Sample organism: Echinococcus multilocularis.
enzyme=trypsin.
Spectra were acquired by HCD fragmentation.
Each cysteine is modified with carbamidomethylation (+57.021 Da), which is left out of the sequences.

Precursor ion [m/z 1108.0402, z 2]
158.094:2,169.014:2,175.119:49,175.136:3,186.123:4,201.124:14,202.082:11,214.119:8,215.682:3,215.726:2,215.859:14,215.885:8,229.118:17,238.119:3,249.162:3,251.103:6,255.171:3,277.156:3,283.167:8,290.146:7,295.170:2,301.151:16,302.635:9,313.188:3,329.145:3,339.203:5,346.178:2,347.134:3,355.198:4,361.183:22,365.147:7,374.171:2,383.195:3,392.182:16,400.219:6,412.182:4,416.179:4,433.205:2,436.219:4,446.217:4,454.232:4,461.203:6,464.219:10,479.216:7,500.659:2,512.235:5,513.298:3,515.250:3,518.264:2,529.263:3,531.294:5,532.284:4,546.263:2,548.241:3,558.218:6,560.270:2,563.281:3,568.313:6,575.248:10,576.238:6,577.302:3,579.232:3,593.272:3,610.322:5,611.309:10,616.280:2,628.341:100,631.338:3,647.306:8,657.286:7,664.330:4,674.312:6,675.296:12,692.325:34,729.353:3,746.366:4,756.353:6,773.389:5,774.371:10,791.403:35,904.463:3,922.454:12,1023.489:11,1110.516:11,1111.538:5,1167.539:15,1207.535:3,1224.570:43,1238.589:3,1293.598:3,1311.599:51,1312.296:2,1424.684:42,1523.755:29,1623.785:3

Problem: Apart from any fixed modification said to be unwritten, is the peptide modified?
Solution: No.

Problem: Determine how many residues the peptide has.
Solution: It contains 21 residues.

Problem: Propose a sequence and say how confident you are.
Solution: DLYSNVVLSGGSTMYPGIADR, 99%

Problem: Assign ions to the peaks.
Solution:
158.094 y_1-NH3
175.119 y_1
186.123 internal NV-CO
201.124 a_2
202.082 internal SN
214.119 internal NV
229.118 b_2
249.162 internal LY-CO
251.103 internal YS
277.156 internal LY
290.146 y_2
301.151 internal SNV
313.188 internal NVV
339.203 internal PGIA
347.134 internal YSN-H2O
361.183 y_3
365.147 internal YSN
374.171 b_3-H2O
392.182 b_3
400.219 internal SNVV
454.232 internal PGIAD
461.203 b_4-H2O
479.216 b_4
531.294 y_5
575.248 b_5-H2O
611.309 y_6-NH3
628.341 y_6
664.330 a_6
674.312 b_6-H2O
675.296 b_6-NH3
692.325 b_6
773.389 b_7-H2O
774.371 b_7-NH3
922.454 y_8
1023.489 y_9
1110.516 y_10
1167.539 y_11
1207.535 y_12-NH3
1224.570 y_12
1293.598 y_13-H2O
1311.599 y_13
1424.684 b_14
1523.755 y_15

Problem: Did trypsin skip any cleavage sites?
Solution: Zero missed sites.

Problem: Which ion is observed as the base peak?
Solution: The ion y_6 gives the peak at m/z 628.341; it corresponds to the last 6 residues (PGIADR), charge 1+.

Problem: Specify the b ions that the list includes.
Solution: b2, b3, b4, b6 and b14.

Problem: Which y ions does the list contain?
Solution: y1, y2, y3, y5, y6, y8, y9, y10, y11, y12, y13 and y15.